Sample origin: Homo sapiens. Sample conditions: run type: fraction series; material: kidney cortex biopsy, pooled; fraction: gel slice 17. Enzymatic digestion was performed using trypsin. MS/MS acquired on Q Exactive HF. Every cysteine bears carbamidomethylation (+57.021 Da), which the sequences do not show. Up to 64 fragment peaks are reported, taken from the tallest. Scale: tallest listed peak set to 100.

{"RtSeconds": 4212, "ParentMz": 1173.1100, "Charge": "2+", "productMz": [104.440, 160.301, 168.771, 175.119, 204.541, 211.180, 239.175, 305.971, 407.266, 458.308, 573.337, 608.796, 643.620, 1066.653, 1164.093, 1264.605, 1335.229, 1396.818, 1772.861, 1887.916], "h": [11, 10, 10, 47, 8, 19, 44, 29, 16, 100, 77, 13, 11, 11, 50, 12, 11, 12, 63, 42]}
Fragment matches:
y1	175.119
y4	458.308
y5	573.337
y11	1264.605
b2	239.175
b17	1772.861
b18	1887.916
b4-H2O	407.266
a2	211.180
precursor-H2O²⁺	1164.093
Peptide matches:
- [Delta:H(2)C(2)]-VLVSLSAGGRDEGNYLDDALVR (prob. 0.35)